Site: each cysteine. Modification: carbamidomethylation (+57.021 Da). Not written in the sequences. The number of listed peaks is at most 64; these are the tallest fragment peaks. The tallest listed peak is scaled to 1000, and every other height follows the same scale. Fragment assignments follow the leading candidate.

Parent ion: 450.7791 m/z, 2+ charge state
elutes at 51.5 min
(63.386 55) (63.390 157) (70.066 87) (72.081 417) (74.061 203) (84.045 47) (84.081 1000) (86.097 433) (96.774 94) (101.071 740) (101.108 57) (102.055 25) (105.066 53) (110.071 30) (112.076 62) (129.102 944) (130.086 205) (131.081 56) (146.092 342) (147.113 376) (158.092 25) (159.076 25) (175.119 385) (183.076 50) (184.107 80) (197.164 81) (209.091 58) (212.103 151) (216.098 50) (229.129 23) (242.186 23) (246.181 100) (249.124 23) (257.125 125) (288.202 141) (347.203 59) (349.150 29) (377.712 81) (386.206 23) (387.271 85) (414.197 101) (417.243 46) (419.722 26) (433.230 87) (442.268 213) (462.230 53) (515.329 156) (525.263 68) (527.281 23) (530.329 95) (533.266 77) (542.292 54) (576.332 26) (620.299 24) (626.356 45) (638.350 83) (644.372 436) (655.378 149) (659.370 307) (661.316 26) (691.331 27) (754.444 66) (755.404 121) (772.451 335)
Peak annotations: 147.11 [y1]; 246.18 [y2]; 530.33 [y5]; 659.37 [y6]; 772.45 [y7]; 242.19 [b2]; 542.29 [b5]; 655.38 [b6]; 754.44 [b7]; 129.10 [y1-H2O]; 130.09 [y1-NH3]; 525.26 [b5-NH3]; 638.35 [b6-NH3]; 101.11 [a1]; 442.27 [parent-NH3 2+]; 414.20 [internal LEGN]; 72.08 [imm(V)]; 84.05 [imm(E-H2O)]; 84.08 [imm(K-NH3)]; 86.10 [imm(L/I)]; 102.06 [imm(E)]
Putative peptide: KLEGNIVK [99%]
Calculated monoisotopic mass: 899.5440 Da
Residues the ladder does not order: G4-N5

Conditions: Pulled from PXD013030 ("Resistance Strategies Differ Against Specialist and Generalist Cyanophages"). Sample details: organism: Synechococcus; treatment: cyanophage infection. The peptides come from proteins digested with trypsin. Run on Q Exactive, fragmented with HCD.